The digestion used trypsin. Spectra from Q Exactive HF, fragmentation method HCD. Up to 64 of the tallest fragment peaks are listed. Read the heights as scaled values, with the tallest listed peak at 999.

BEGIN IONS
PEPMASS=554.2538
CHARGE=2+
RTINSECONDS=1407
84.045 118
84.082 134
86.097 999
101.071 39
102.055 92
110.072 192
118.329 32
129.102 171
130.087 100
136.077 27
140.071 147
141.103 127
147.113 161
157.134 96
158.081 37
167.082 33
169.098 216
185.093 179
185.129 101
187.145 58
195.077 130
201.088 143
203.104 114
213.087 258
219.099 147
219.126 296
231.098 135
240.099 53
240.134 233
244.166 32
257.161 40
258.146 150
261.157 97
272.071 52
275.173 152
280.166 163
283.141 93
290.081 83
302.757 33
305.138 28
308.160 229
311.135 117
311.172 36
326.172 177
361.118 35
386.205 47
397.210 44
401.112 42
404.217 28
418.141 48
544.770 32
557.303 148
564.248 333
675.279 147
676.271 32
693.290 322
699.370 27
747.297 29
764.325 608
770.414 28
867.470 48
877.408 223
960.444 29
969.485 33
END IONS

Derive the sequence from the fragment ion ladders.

Precursor record: m/z 554.2538 | charge 2+ | neutral mass 1106.493 Da.

y series | from C-terminus | start H2O + H+ (19.018):
y1 147.113: +128.095 = K
y2 275.173: +128.060 = Q
y3 404.217: +129.044 = E
y4 564.248: +160.031 = C(+57.02)
y5 693.290: +129.042 = E
y6 764.325: +71.035 = A
y7 877.408: +113.083 = L/I
Interval from the last y ion to the full peptide (MH+): 230.09 = maybe E + T, or M + V; order not shown

Together the steps give [230.09 Da]LAEC[Carbamidomethyl]EQK, with each open stretch written as its mass. Mass does not tell L from I, so L stands for either.

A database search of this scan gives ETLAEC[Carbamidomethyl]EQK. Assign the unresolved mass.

230.09 Da is ET, whose residues add up to 230.090.
Whole peptide: calculated 1106.491 Da, measured 1106.493.

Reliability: 99%
Fragment matches:
86.10 → L/I immonium
764.33 → y6
564.25 → y4
693.29 → y5
213.09 → b2-H2O
877.41 → y7
326.17 → b3-H2O
129.10 → y1-H2O
147.11 → y1
275.17 → y2
258.15 → y2-NH3
675.28 → y5-H2O
201.09 → int. AE
231.10 → b2
84.08 → K-NH3 immonium
84.05 → E-H2O immonium
203.10 → a2
185.13 → int. LA
130.09 → y1-NH3
157.13 → int. LA-CO
102.06 → a1
290.08 → int. EC[Carbamidomethyl]
272.07 → int. EC[Carbamidomethyl]-H2O
418.14 → int. C[Carbamidomethyl]EQ
386.21 → y3-H2O
397.21 → b4-H2O
257.16 → y2-H2O
101.07 → Q immonium
361.12 → int. AEC[Carbamidomethyl]
676.27 → y5-NH3
960.44 → y8-H2O
747.30 → y6-NH3
404.22 → y3